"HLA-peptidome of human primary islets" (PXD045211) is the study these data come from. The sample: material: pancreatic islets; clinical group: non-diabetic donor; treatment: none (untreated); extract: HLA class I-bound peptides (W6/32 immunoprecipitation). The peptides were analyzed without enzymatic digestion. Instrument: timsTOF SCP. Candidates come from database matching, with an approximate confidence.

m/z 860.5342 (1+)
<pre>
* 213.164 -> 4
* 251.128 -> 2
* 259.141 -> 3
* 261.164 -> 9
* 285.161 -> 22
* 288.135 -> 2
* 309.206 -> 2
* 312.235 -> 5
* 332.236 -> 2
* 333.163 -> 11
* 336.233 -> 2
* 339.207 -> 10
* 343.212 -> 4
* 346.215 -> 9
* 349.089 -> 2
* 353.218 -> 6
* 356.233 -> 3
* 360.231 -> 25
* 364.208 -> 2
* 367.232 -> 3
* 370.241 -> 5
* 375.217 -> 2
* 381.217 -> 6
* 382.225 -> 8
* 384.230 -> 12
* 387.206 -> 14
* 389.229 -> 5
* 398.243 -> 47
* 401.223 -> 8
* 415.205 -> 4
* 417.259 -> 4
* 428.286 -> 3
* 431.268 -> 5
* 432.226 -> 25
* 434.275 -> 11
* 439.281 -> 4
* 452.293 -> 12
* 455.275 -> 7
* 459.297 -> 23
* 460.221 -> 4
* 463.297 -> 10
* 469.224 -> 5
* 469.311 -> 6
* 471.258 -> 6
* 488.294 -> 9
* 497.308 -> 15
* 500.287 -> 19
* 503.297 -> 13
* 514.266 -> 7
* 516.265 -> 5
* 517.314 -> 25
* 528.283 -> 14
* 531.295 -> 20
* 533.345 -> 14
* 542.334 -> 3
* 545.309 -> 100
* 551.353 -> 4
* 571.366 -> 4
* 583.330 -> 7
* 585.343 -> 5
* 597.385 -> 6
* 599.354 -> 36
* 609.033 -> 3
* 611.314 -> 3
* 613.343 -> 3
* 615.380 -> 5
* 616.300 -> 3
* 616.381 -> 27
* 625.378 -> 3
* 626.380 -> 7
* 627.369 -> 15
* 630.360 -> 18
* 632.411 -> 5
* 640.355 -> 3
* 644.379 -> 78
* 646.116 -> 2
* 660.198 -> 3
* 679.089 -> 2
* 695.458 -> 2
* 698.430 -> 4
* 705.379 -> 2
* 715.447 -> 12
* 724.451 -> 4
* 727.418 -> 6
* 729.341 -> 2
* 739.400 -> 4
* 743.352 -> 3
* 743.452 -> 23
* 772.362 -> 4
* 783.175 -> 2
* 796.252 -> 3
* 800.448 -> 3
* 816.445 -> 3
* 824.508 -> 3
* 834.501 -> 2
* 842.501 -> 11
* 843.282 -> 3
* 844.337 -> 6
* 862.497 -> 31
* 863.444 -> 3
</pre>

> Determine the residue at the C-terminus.
V, that is, valine.

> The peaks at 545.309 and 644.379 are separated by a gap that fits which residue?
Here the gap is 99.070, a match for valine (V) with its residue mass of 99.068.

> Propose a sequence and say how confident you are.
GQVLFVVV [high]

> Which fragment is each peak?
b3 = 285.16; int. FVV = 346.22; int. VLF = 360.23; b4-NH3 = 381.22; b4 = 398.24; int. VLFV = 459.30; y4 = 463.30; int. QVLF = 488.29; a5 = 517.31; b5-NH3 = 528.28; b5 = 545.31; a6 = 616.38; b6-H2O = 626.38; b6-NH3 = 627.37; b6 = 644.38; a7 = 715.45; b7 = 743.45; precursor-H2O = 842.50